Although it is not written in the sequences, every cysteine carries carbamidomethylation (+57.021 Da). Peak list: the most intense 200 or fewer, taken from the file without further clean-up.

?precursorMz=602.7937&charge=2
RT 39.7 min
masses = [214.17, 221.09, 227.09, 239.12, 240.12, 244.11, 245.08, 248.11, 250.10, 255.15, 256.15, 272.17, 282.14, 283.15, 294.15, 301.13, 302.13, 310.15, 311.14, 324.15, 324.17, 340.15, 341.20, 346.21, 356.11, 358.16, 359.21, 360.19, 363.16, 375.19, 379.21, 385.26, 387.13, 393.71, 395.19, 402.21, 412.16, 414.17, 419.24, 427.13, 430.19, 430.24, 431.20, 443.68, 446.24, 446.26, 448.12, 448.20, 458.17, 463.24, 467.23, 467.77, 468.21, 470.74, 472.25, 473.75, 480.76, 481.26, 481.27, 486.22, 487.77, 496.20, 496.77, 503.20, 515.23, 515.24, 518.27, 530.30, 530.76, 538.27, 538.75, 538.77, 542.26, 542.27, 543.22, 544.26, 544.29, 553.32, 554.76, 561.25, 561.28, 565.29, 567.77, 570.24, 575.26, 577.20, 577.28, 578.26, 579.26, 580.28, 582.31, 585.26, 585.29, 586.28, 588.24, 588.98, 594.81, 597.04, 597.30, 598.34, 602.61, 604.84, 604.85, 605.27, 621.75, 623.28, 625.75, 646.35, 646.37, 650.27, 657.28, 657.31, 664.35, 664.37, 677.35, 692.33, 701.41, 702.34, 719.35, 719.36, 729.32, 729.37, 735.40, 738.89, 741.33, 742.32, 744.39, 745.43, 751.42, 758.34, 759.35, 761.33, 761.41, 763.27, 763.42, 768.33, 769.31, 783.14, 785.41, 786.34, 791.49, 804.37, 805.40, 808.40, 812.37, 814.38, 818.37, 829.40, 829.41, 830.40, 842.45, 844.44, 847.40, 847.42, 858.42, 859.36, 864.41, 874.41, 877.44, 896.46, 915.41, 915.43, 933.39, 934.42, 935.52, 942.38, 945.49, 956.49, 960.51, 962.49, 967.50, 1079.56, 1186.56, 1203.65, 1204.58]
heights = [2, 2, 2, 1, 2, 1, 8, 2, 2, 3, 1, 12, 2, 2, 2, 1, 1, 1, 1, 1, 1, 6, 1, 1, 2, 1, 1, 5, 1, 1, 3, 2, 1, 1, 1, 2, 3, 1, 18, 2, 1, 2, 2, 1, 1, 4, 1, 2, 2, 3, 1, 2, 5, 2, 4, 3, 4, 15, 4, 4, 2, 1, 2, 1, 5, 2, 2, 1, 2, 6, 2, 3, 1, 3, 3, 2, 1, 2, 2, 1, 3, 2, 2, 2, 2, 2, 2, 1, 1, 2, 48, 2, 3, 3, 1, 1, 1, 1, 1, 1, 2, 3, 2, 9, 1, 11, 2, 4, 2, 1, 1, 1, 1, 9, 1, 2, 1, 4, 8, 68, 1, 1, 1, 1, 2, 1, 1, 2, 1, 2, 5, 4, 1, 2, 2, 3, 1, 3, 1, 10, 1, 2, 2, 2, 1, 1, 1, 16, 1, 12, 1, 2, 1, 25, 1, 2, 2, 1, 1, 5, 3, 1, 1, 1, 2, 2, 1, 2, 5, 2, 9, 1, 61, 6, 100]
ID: EDLQHYFPR [99%]
PTMs: none; Chemical formula: C55H77N15O16; Precursor error: +4.6 ppm; Intensity explained: 51%; Bonds covered: 7 of 8; Order not shown by the fragments: P8-R9
Marked peaks: [(245.08, "b2"), (255.15, "y2-NH3"), (256.15, "y2-NH3 isotope"), (272.17, "y2"), (283.15, "y4-NH3^2+"), (301.13, "internal-HY"), (311.14, "internal-YF"), (340.15, "b3-H2O"), (358.16, "b3"), (360.19, "y5^2+"), (402.21, "y3-NH3"), (419.24, "y3"), (448.20, "internal-HYF"), (468.21, "b4-H2O"), (472.25, "y7-NH3^2+"), (480.76, "y7^2+"), (486.22, "b4"), (538.27, "y8^2+"), (538.77, "y8^2+ isotope"), (542.27, "internal-LQHY"), (582.31, "y4"), (605.27, "b5-H2O"), (623.28, "b5"), (702.34, "y5-NH3"), (719.36, "y5"), (758.34, "a6"), (768.33, "b6-H2O"), (769.31, "b6-NH3"), (786.34, "b6"), (847.42, "y6"), (915.41, "b7-H2O"), (960.51, "y7"), (1204.58, "precursor")]

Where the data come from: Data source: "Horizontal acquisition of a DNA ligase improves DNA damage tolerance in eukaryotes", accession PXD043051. Sample source (organism): Adineta vaga. Conditions of this sample: material: whole animal soluble protein extract. Enzymatic digestion was performed using trypsin. Mass spectrometer used: timsTOF Pro.